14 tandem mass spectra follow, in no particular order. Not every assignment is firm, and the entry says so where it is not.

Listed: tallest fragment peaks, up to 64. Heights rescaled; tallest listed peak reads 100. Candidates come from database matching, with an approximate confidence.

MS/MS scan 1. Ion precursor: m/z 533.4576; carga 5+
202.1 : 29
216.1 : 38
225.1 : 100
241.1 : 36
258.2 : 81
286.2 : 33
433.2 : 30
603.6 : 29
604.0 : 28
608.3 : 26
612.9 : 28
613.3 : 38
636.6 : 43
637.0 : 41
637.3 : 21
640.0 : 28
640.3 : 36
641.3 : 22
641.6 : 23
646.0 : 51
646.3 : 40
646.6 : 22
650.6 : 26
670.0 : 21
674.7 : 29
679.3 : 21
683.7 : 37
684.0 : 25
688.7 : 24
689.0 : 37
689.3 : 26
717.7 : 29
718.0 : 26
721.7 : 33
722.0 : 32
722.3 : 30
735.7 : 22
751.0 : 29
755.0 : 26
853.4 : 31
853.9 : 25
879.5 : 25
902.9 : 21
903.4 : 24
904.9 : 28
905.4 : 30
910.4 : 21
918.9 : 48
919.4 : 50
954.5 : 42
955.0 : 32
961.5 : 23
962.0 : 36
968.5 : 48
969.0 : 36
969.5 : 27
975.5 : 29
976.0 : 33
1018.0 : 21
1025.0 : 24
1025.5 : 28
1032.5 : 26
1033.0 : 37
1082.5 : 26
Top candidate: unknown

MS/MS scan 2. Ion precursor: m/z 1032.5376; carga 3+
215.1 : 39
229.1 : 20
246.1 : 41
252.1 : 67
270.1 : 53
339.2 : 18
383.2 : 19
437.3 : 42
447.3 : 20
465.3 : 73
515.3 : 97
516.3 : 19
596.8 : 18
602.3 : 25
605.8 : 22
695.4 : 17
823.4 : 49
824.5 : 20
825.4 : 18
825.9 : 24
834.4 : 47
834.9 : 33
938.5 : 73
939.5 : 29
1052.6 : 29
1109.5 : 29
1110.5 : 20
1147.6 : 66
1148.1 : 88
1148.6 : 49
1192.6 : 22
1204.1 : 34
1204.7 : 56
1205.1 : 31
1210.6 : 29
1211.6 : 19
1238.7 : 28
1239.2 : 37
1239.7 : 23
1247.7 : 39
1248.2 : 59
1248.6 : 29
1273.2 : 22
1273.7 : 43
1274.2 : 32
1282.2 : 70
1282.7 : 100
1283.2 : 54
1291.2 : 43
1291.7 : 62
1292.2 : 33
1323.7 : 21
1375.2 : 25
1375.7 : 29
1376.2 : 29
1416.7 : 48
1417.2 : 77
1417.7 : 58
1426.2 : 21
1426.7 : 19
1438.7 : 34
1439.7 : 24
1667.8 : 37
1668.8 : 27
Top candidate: not identified

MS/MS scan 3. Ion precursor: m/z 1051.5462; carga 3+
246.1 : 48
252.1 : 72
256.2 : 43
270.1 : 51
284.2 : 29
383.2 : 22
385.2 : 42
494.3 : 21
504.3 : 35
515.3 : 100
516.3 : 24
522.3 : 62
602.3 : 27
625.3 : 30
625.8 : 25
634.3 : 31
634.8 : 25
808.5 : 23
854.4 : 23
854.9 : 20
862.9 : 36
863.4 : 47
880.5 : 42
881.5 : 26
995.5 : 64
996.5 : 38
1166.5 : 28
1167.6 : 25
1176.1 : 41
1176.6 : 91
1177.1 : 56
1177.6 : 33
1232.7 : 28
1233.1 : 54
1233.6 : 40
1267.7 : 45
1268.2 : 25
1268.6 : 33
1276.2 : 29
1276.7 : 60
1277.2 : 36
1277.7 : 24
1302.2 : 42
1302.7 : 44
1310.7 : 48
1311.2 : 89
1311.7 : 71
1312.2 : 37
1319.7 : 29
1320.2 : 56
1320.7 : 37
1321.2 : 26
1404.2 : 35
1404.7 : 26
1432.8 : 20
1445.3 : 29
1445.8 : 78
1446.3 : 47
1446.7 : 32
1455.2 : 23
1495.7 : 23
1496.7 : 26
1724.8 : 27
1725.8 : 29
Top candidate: no reliable match

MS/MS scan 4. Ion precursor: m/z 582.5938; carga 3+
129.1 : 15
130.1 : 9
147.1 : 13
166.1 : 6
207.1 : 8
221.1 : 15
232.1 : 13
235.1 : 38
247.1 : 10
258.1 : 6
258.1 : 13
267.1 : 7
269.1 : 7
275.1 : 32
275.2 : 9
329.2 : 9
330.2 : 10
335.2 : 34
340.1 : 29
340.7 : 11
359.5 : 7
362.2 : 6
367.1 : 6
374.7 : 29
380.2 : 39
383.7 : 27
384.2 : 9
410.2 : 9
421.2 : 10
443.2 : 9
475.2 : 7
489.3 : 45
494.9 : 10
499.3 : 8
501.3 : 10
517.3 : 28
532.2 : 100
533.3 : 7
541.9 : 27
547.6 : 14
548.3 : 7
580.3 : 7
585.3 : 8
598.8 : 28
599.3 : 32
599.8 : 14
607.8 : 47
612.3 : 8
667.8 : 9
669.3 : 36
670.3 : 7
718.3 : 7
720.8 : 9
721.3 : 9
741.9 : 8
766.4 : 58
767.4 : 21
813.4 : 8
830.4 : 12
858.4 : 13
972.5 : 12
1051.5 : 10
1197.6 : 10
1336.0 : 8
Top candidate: (ac)-GLS(ph)S(ph)VPEIAEVEPSK selected as M+2
Chance of being right: 40%
Also possible: VYFKQFC(cam)RT(ph)C(cam)QK selected as M+1 10%; anything else 50%
Labelled peaks under the best match: 129.1: y1-H2O; 147.1: y1; 166.1: y3++; 362.2: b3-H2O; 380.2: b3 or y7++; 443.2: y4-NH3; 501.3: y9++; 548.3: b5-H3PO4; 599.3: y11++; 766.4: y13++; 1197.6: y11

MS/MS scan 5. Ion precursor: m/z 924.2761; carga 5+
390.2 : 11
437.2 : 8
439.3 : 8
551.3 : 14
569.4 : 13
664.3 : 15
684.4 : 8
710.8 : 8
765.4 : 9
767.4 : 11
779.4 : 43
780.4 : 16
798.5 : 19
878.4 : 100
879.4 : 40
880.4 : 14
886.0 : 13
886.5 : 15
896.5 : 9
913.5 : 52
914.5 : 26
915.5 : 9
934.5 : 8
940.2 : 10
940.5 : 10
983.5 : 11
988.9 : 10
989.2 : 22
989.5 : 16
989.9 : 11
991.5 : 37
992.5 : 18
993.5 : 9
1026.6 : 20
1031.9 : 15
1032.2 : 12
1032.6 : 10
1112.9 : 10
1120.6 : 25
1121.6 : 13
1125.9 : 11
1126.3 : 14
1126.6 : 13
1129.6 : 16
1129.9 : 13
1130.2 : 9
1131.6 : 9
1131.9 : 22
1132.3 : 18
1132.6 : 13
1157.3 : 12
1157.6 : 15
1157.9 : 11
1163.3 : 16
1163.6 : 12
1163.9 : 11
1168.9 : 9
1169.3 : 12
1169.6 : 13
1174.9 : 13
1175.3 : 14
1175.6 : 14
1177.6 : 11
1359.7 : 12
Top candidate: none found

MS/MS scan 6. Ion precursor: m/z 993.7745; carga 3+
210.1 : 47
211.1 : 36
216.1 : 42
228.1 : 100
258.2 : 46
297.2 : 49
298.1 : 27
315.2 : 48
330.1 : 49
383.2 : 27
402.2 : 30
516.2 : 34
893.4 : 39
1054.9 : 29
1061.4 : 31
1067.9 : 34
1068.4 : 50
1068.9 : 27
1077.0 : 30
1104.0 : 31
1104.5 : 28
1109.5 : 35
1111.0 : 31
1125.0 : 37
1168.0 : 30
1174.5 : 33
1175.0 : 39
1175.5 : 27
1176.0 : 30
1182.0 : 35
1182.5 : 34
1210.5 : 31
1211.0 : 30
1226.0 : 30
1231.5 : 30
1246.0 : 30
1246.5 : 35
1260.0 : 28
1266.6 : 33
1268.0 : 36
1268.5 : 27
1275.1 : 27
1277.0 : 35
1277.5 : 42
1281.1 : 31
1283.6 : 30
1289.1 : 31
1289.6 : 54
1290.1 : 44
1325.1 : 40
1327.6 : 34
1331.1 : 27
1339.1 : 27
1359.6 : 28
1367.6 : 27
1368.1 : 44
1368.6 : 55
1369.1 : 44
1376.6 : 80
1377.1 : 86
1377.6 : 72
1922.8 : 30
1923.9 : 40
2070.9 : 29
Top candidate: none found

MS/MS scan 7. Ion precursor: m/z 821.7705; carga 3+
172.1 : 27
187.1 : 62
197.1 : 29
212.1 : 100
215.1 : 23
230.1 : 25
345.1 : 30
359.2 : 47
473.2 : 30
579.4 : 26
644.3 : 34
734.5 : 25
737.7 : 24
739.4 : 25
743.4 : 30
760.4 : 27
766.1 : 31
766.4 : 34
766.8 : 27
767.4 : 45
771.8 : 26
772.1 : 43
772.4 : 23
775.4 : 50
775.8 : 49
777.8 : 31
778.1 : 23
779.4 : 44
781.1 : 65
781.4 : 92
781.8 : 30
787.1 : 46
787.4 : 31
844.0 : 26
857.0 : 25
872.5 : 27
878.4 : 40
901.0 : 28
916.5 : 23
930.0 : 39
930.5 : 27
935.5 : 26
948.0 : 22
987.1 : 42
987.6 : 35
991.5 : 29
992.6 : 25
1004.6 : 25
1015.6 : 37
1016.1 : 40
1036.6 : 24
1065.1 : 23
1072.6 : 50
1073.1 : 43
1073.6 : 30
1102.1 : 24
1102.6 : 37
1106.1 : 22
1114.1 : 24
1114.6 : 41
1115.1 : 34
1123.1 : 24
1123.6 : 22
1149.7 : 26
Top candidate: not identified

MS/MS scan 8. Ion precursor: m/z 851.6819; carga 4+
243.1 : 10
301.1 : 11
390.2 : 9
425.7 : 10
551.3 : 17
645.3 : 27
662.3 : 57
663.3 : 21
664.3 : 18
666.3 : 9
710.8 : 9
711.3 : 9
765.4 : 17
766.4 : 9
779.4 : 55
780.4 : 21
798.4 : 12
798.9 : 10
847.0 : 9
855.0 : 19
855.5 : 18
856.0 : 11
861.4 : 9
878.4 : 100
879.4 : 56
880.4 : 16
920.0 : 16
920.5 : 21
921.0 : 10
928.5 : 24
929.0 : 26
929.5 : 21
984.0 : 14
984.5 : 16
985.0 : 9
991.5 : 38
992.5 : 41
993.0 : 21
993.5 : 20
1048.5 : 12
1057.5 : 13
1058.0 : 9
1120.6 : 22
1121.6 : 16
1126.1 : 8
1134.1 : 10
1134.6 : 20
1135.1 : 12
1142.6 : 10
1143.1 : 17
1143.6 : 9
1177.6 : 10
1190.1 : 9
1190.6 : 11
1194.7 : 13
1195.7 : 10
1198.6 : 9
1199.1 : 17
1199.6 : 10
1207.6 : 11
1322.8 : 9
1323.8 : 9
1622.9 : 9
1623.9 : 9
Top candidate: no peptide assigned

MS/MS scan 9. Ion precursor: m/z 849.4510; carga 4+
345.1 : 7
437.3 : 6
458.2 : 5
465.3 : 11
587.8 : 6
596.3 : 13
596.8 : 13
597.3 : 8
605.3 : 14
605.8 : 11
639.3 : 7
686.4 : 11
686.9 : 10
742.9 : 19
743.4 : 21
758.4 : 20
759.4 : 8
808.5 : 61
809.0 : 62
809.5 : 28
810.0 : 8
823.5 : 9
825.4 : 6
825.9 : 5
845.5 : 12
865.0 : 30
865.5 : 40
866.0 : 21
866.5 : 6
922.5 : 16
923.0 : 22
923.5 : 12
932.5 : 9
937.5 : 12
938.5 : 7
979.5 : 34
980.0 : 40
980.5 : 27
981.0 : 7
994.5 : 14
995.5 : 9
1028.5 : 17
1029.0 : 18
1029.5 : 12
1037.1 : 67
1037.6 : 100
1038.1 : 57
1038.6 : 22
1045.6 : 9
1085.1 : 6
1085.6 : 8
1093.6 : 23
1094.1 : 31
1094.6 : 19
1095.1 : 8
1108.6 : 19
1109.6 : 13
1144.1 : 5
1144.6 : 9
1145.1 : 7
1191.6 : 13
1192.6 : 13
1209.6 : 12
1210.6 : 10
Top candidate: unassigned

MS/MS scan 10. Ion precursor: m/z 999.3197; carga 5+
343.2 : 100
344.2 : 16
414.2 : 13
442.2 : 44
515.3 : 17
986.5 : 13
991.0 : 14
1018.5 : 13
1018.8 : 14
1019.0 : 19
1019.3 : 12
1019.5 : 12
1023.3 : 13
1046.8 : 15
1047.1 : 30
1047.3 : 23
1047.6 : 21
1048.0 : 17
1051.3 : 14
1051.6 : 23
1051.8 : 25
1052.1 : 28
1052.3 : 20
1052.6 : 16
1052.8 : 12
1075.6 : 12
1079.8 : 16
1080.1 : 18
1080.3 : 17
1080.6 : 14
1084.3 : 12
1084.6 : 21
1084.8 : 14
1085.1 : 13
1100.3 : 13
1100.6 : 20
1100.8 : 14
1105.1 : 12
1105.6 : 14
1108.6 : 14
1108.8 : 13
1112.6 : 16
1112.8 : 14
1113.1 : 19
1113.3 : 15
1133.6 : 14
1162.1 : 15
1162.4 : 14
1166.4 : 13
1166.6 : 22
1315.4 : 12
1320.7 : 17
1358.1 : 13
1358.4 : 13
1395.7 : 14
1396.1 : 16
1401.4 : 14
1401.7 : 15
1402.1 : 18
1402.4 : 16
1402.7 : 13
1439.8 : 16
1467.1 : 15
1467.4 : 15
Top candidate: no reliable match

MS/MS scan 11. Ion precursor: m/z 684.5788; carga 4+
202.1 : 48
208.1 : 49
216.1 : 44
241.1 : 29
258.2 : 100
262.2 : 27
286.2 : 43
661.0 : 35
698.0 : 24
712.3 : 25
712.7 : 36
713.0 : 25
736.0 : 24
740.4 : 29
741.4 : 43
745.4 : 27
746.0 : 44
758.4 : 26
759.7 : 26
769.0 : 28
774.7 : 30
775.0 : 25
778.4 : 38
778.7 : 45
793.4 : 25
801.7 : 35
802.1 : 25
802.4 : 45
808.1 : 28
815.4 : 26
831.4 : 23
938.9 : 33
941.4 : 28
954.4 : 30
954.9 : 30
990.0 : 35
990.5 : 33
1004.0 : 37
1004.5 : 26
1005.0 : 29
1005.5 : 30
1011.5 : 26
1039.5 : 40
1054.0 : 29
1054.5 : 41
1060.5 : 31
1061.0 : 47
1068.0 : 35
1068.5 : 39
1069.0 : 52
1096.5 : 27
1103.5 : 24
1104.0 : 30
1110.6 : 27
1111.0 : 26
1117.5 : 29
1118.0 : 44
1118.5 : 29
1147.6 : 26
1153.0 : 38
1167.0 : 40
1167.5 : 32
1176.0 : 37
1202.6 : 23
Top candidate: no reliable match

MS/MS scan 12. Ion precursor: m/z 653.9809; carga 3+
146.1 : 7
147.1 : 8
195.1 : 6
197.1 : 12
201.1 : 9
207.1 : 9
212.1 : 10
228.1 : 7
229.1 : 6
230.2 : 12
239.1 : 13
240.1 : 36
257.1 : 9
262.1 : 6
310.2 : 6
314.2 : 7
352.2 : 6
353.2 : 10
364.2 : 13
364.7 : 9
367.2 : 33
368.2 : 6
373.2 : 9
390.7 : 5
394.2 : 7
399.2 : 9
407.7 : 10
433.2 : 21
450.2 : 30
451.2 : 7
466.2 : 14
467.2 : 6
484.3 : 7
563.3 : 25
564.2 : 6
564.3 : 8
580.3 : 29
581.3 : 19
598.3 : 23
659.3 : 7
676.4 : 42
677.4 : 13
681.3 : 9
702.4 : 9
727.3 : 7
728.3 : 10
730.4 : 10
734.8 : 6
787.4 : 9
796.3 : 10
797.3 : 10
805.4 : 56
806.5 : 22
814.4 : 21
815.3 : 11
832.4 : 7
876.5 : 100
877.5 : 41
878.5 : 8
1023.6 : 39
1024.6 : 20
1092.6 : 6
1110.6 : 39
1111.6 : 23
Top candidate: unidentified

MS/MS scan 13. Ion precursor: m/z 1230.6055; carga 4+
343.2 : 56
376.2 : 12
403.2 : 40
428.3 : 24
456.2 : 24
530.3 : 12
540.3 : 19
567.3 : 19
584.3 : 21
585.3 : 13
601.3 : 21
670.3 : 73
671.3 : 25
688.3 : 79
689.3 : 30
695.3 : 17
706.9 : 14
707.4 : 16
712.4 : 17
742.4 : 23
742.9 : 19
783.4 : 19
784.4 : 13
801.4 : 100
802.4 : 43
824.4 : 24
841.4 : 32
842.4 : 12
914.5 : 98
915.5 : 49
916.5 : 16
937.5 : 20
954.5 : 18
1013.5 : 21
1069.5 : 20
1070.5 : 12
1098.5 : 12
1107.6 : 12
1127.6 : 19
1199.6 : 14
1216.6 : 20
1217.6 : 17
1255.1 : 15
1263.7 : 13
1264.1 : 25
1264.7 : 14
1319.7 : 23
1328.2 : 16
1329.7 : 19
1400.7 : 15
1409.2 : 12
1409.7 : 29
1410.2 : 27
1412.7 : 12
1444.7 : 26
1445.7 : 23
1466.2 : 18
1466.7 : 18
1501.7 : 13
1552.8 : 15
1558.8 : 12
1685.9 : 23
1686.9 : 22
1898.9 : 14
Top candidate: unidentified

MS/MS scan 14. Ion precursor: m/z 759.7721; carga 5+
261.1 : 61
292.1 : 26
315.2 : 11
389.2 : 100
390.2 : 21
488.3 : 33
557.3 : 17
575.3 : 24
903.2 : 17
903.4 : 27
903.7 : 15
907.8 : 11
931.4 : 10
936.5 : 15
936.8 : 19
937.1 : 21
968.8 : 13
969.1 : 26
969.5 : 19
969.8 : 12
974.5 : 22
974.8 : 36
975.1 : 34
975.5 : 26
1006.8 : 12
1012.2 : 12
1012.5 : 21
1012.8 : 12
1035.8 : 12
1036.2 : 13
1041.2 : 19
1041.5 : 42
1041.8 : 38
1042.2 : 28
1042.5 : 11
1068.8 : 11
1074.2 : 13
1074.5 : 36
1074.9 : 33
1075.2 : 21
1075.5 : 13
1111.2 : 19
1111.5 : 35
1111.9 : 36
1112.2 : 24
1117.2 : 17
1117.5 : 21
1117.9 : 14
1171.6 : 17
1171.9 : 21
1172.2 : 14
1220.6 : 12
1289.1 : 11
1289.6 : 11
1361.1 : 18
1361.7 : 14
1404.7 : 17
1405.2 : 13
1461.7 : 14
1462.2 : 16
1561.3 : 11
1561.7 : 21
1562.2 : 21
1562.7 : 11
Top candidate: no reliable match

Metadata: Organism: Homo sapiens. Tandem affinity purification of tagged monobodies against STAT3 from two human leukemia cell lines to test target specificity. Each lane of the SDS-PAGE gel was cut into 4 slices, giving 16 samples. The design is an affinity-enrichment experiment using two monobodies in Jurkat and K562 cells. TAP elution with HCl, SDS-PAGE, 4 gel slices per lane, in-gel trypsin digestion, StageTip desalting, Dionex nanoUPLC C18 coupled to Q Exactive, data-dependent HCD acquisition. The instrument used was Q Exactive. Fragment masses are of low resolution, good to about 0.5 m/z.